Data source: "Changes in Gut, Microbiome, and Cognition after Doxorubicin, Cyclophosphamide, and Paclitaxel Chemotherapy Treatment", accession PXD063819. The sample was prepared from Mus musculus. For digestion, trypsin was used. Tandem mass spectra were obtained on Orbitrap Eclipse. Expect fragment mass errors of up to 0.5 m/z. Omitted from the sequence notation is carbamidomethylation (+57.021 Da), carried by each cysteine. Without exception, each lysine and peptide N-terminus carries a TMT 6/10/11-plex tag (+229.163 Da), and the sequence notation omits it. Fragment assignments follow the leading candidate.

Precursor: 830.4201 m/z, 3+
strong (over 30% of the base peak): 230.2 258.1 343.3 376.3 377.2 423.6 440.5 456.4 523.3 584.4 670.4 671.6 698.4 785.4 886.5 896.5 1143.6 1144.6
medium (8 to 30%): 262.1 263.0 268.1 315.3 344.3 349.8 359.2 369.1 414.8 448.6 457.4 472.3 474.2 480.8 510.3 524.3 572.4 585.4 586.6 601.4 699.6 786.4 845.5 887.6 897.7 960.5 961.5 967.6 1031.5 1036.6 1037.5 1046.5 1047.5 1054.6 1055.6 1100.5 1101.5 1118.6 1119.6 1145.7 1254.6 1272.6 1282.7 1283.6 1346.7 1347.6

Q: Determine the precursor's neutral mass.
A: 2488.238 Da [(m/z − 1.00728) × 3].

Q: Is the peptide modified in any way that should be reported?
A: Yes. Present: oxidation on M5.

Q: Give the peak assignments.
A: 376.3 -> y1 +K, 523.3 -> y2 +F, 670.4 -> y3 +F, 785.4 -> y4 +D, 886.5 -> y5 +T, 1046.5 -> y6 +C, 1143.6 -> y7 +P, 572.4 -> y7 2+, 1272.6 -> y8 +E, 896.5 -> y13 2+, 343.3 -> b1 +L, 456.4 -> b2 +I, 584.4 -> b3 +Q, 698.4 -> b4 +N, 845.5 -> b5 +M(ox), 960.5 -> b6 +D, 1031.5 -> b7 +A, 1118.6 -> b8 +S, 1346.7 -> b10 +VE, 359.2 -> y1-NH3, 1254.6 -> y8-H2O, 315.3 -> a1, 457.4 -> b2 13C, 524.3 -> y2 13C, 585.4 -> b3 13C, 671.6 -> y3 13C, 699.6 -> b4 13C, 786.4 -> y4 13C, 887.6 -> y5 13C, 961.5 -> b6 13C, 1047.5 -> y6 13C, 1119.6 -> b8 13C, 1144.6 -> y7 13C, 1347.6 -> b10 13C

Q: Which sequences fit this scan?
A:
#1 LIQNM(ox)DASVEPCTDFFK | 99%

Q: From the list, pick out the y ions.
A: y1, y2, y3, y4, y5, y6, y7, y8 and y13.

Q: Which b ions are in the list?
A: b1, b2, b3, b4, b5, b6, b7, b8 and b10.